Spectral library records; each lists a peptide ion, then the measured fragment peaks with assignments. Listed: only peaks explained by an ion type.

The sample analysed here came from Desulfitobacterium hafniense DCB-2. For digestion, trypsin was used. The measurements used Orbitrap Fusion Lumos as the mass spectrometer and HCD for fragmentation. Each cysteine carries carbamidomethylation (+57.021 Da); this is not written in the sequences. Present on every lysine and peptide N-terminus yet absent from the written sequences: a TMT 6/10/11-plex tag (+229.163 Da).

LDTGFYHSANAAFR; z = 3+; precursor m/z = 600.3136
110.072	94	imm H
120.082	39	imm F
136.077	59	imm Y
158.094	8	y1-NH3
175.121	24	y1
186.089	6	int AN
225.100	9	int HS
230.173	14	cleaved tag
257.127	7	int ANA
273.122	4	int SAN
273.137	4	int YH-CO
301.133	8	int YH
305.164	11	y2-NH3
315.263	5	a1
322.191	3	y2
343.258	9	b1
344.160	8	int SANA
376.202	4	y3-NH3
393.228	6	y3
428.219	9	y8-H2O²⁺
437.224	8	y8²⁺
458.286	27	b2
464.266	7	y4
532.280	4	b7²⁺
559.335	12	b3
561.284	5	y5-NH3
566.791	5	b8-H2O²⁺
575.796	4	b8²⁺
576.298	5	b8²⁺+i
578.310	15	y5
588.362	5	a4
594.644	5	precursor-NH3³⁺
616.357	74	b4
649.348	36	y6
718.370	5	y7-H2O
719.357	4	y7-NH3
735.431	61	a5
736.380	100	y7
763.426	89	b5
855.429	6	y8-H2O
873.440	33	y8
898.496	28	a6
926.491	48	b6
1036.505	7	y9
Probability: 0.99

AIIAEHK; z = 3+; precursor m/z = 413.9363
102.056	11	imm E
110.072	64	imm H
230.172	58	cleaved tag
249.100	6	int EH-H2O
257.173	42	y2²⁺
267.111	4	int EH
273.215	15	a1
301.210	67	b1
312.690	9	y3-H2O²⁺
321.696	1	y3²⁺
357.214	4	y4²⁺
359.253	3	y1-NH3
376.280	100	y1
386.300	27	a2
432.765	2	b6²⁺
495.329	2	y2-H2O
499.385	10	a3
513.340	39	y2
527.381	77	b3
570.423	5	a4
598.418	44	b4
624.373	7	y3-H2O
642.383	11	y3
695.411	2	y4-H2O
699.467	7	a5
713.421	12	y4
727.462	19	b5
826.506	2	y5
Probability: 0.99